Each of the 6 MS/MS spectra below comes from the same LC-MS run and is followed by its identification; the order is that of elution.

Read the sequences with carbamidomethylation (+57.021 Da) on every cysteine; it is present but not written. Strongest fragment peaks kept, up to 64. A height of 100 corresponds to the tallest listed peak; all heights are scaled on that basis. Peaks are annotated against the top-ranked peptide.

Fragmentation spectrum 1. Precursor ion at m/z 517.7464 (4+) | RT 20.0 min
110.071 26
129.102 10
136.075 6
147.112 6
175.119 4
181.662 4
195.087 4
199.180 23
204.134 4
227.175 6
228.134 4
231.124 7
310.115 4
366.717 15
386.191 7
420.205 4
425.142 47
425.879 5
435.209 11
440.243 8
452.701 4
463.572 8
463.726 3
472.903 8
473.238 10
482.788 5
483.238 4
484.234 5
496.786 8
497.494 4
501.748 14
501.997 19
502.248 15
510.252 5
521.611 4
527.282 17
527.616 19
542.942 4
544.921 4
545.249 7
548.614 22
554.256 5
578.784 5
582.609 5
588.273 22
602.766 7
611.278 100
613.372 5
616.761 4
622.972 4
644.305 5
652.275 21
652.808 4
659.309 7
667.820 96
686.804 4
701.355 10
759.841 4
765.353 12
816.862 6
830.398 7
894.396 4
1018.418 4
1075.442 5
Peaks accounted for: {"y1 +R": 175.12, "y5": 652.28, "y6 +I": 765.35, "y7 +E": 894.40, "y13 3+": 548.61, "y16 3+ +GDD": 644.31, "b2 +HG": 195.09, "b3 +D": 310.12, "b4 +D": 425.14, "b11 3+": 435.21, "b12 3+ +I": 472.90, "y5-CH4SO": 588.27, "y6-CH4SO": 701.36, "y7-CH4SO": 830.40, "b9-H2O 2+": 510.25, "b10-H2O 2+": 578.78, "precursor-CH4SO 4+": 501.75, "imm. H": 110.07, "b12 3+ isotope": 473.24, "precursor-CH4SO 4+ isotope": 502.00, "precursor-CH4SO 4+ 2nd isotope": 502.25}
Best match: HGDDLRNTKHEISEM[+15.9949]NR - very high, 99%
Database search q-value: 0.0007

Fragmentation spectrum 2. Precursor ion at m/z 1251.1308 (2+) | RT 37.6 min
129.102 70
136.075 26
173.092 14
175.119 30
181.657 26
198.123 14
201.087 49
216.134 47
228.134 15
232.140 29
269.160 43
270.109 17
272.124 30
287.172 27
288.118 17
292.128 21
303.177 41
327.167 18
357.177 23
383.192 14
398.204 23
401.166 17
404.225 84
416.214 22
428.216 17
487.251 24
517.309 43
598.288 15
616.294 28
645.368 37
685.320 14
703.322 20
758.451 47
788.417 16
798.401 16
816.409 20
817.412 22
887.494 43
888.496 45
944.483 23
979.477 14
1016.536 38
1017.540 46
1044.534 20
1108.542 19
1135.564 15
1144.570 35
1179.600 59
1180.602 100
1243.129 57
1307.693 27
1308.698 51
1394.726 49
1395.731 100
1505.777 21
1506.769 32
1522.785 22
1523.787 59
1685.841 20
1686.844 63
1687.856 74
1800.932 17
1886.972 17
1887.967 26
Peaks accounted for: {"y1 +R": 175.12, "y2 +G": 232.14, "y3 +A": 303.18, "y4 +T": 404.23, "y5 +I": 517.31, "y6 +Q": 645.37, "y7 +L": 758.45, "y8 +E": 887.49, "y9 +E": 1016.54, "y10 +Y": 1179.60, "y11 +K": 1307.69, "y12 +S": 1394.73, "y13 +Q": 1522.79, "y14 +Y": 1685.84, "b2 +SK": 216.13, "b3 +A": 287.17, "b4 +E": 416.21, "b5 +A": 487.25, "b6 +E": 616.29, "b7 +S": 703.32, "b8 +L": 816.41, "b9 +Y": 979.48, "b20 2+": 1135.56, "b2-H2O": 198.12, "b3-H2O": 269.16, "b4-H2O": 398.20, "b6-H2O": 598.29, "b7-H2O": 685.32, "b8-H2O": 798.40, "a8": 788.42, "internal TA": 173.09, "internal AE": 201.09, "internal AES-H2O": 270.11, "internal AEA": 272.12, "internal AES": 288.12, "internal YQ": 292.13, "internal AEAE": 401.17, "imm. Y": 136.08, "y8 isotope": 888.50, "y9 isotope": 1017.54}
Best match: SKAEAESLYQSKYEELQITAGR - very high, 99%
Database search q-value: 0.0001
Organism: Homo sapiens

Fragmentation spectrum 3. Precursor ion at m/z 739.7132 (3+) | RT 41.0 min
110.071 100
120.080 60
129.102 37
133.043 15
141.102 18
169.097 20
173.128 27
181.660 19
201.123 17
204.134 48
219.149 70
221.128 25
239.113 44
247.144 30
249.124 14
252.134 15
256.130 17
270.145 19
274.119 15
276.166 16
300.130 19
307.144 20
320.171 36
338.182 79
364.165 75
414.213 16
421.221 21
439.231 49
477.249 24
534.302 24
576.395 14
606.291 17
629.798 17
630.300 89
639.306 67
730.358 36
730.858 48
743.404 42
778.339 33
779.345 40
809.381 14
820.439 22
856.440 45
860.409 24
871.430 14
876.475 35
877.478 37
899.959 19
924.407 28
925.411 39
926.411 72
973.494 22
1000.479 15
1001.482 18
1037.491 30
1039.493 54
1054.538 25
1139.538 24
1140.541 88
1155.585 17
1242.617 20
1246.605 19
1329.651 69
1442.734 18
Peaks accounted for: {"y7": 820.44, "y9 +SF": 1054.54, "y10 +T": 1155.59, "y11 +S": 1242.62, "y12 +S": 1329.65, "y13 +I": 1442.73, "y16 2+ +PAT": 856.44, "y17 2+ +S": 899.96, "b2 +VF": 247.14, "y1-H2O": 129.10, "a2": 219.15, "imm. F": 120.08}
Best match: VFTASPATISSTSFSEDTLKK - high, 90%
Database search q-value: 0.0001
Organism: Mus musculus

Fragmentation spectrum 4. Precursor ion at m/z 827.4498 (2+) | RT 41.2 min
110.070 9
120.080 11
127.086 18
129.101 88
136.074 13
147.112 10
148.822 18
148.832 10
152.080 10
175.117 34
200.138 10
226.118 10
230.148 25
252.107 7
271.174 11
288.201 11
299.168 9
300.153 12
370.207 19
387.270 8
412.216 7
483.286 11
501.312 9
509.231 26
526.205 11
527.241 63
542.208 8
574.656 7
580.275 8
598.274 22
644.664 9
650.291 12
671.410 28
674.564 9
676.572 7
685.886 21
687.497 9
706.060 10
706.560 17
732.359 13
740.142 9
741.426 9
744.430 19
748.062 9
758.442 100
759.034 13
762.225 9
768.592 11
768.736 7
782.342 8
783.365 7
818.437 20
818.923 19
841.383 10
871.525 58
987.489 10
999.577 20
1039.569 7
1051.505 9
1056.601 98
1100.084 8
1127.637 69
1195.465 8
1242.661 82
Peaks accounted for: {"y1 +R": 175.12, "y2 +L": 288.20, "y3 +V": 387.27, "y4 +N": 501.31, "y6 +GL": 671.41, "y7 +S": 758.44, "y8 +I": 871.53, "y9 +Q": 999.58, "y10 +G": 1056.60, "y11 +A": 1127.64, "y12 +D": 1242.66, "y13 2+ +K": 685.89, "b4": 412.22, "b5 +D": 527.24, "b6 +A": 598.27, "b8 +GQ": 783.37, "y2-NH3": 271.17, "y7-NH3": 741.43, "y10-NH3": 1039.57, "b5-H2O": 509.23, "b6-H2O": 580.28, "precursor-H2O 2+": 818.44, "precursor-NH3 2+": 818.92, "internal TK": 230.15, "internal GQI": 299.17, "internal AGQI": 370.21}
Best match: [-17.0265]-QATKDAGQISGLNVLR - very high, 99%
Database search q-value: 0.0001
Organism: Mus musculus

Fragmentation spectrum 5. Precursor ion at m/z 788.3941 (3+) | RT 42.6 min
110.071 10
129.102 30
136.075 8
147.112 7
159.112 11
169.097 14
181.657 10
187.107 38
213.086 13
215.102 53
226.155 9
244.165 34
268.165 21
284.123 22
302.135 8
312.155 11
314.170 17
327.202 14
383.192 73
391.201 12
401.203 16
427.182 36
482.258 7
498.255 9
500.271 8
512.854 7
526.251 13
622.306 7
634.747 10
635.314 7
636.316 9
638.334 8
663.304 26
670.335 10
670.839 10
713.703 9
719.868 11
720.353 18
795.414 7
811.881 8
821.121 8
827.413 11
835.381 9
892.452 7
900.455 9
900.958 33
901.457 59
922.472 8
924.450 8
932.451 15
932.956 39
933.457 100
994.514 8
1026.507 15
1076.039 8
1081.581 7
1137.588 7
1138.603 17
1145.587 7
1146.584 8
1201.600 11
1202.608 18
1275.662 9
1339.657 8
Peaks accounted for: {"y1 +K": 147.11, "y2 +P": 244.17, "y3 +M[+15.9949]": 391.20, "y10": 1201.60, "y16 2+": 932.45, "b2 +VD": 215.10, "b3 +V": 314.17, "b4 +S": 401.20, "b5 +V": 500.27, "y1-H2O": 129.10, "y2-H2O": 226.16, "y3-CH4SO": 327.20, "y16-CH4SO 2+": 900.46, "b4-H2O": 383.19, "b5-H2O": 482.26, "a2": 187.11, "internal DVS-H2O": 284.12, "internal DVS": 302.14, "internal VPD": 312.16, "internal PDVD": 427.18, "internal PDVDV": 526.25, "internal PDVDVH": 663.30, "imm. H": 110.07}
Best match: VDVSVPDVDVHGPDWNLKM[+15.9949]PK - high, 90%
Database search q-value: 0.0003
Organism: Mus musculus

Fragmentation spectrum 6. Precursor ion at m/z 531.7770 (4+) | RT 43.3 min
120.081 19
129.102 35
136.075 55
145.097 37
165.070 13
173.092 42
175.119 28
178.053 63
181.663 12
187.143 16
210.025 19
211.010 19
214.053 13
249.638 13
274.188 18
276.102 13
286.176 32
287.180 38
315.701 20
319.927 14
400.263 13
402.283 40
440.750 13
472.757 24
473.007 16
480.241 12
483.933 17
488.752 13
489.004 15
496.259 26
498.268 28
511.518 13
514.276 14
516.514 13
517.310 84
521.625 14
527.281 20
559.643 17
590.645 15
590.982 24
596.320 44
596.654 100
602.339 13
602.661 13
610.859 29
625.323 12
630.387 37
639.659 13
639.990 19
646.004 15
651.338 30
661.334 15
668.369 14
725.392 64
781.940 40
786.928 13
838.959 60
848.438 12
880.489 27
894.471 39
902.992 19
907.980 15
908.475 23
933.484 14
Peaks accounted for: {"y1 +R": 175.12, "y2 +V": 274.19, "y3 +K": 402.28, "y4 +D": 517.31, "y5 +L": 630.39, "y5 2+": 315.70, "y7 +SY": 880.49, "y7 2+": 440.75, "y10 2+ +RLA": 610.86, "y11 2+ +D": 668.37, "y12 2+ +N": 725.39, "y12 3+": 483.93, "y13 2+ +L": 781.94, "y13 3+": 521.63, "y14 2+ +N": 838.96, "y14 3+": 559.64, "y15 2+ +Q": 902.99, "y16 3+ +M[+15.9949]": 651.34, "b2 +AT": 173.09, "y10-NH3 2+": 602.34, "y15-NH3 2+": 894.47, "a2": 145.10, "precursor-H2O 4+": 527.28, "internal M[+15.9949]Q": 276.10, "imm. Y": 136.08}
Best match: ATM[+15.9949]QNLNDRLASYLDKVR - very high, 99%
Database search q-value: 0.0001

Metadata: Organism: Mus musculus. Recorded for this sample: material: keratinocytes; genotype: Cre-inducible TurboID-MAP3K1 transgenic. The digesting enzyme was trypsin. Setup: Orbitrap Eclipse, HCD.